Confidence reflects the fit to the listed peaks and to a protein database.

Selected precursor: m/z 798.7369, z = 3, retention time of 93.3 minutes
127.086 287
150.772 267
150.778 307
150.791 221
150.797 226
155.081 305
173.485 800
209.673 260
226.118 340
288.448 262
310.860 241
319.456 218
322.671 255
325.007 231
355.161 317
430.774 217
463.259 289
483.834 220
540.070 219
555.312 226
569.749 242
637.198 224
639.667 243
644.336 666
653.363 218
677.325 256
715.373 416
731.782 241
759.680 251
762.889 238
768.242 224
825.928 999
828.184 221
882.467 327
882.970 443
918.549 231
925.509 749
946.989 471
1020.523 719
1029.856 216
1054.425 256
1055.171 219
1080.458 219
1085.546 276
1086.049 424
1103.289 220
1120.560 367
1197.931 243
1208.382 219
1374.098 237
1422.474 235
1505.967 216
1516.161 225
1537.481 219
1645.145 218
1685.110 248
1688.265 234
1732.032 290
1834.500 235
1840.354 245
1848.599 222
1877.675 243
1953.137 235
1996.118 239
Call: GPAEFELPERDVEPLAPADSVR
Posterior probability: 0.90
Next best: none found
Modified residues: none; Molecular formula: C105H164N28O36; Error: +1.1 ppm; From protein: SAM domain-containing protein (CHLRE_16g687966v5, A0A2K3CW66); Protein positions: 738-759; Protein's organism: Chlamydomonas reinhardtii; Residues the ladder does not order: G1-P2, P8-E13, P14-L15, P17-R22
Labelled peaks: y6 = 644.336, y6^2 = 322.671, y7 +A = 715.373, y9 +PL = 925.509, y9^2 = 463.259, y15^2 = 825.928, y16^2 +L = 882.467, y17^2 +E = 946.989, y18^2 +F = 1020.523, y20^2 +AE = 1120.560, b2 +GP = 155.081, b3 +A = 226.118, b4 +E = 355.161, a2 = 127.086, y16^2 iso1 = 882.970

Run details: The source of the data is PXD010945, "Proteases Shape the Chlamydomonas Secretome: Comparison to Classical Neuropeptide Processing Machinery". Biological source: Chlamydomonas reinhardtii. Conditions of this sample: material: soluble secretome of mating gametes; extract: SDS-PAGE gel slice, tryptic digest. The protease here was trypsin. Acquisition instrument: Orbitrap Fusion.